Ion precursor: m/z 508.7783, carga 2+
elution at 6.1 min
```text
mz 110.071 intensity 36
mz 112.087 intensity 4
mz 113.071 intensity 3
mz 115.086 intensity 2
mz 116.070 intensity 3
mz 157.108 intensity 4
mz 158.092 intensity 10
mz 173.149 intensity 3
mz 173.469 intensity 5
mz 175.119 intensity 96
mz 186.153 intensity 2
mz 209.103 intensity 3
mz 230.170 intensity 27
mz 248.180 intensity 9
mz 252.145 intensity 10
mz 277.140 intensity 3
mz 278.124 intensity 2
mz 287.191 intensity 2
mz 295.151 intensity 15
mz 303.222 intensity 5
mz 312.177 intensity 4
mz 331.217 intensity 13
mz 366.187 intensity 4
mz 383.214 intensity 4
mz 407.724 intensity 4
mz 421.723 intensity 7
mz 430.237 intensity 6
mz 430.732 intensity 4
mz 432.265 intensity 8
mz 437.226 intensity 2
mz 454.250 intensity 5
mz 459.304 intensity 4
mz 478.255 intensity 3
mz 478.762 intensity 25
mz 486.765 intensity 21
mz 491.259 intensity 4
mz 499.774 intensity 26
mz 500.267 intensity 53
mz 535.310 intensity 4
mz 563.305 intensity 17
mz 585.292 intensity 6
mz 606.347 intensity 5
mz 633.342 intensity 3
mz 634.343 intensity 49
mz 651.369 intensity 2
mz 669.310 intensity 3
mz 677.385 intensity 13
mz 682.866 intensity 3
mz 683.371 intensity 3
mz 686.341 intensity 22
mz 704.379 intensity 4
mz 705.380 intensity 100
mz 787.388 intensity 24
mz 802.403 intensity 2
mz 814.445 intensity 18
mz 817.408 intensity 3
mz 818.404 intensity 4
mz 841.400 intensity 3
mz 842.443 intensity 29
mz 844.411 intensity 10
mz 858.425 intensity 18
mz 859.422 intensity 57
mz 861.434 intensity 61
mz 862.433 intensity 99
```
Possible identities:
#1 [+229.1629]-TTMAAHR | almost certain
Modifications: a TMT 6/10/11-plex tag on the N-terminus | Molecular formula: C39[13C]4H74N13[15N]O12S | Theoretical neutral mass: 1015.5436 Da | Error: -1.5 ppm | Intensity explained: 59% | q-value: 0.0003 | Source protein: Putative mitochondrial carrier protein (CTHT_0008520, G0S028) | Location: 48-54
Peak identities:
Imm-H 110.071
Imm-R-NH3 112.087
y1-H2O 157.108
y1-NH3 158.092
y1 175.119
int. AH 209.103
whole tag 230.170
y2-NH3 295.151
a1 303.222
y2 312.177
b1 331.217
y3-NH3 366.187
y3 383.214
b6++ 421.723
b2 432.265
y4-NH3 437.226
y4 454.250
prec-H2O++ 499.774
prec-NH3++ 500.267
a3 535.310
b3 563.305
y5 585.292
a4 606.347
b4 634.343
y6-NH3 669.310
a5 677.385
y6 686.341
b5 705.380
a6 814.445
b6 842.443

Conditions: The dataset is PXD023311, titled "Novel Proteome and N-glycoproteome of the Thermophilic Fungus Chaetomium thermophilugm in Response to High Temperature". Organism: Thermochaetoides thermophila. Recorded for this sample: strain: CGMCC 3.17990; material: mycelium; medium: CCM medium; time: 3 days growth; temperature: 30, 50 and 55 °C mixed in one TMT set; fraction: 13. Proteins were subjected to digestion with trypsin. Instrument and fragmentation method: Q Exactive Plus, HCD.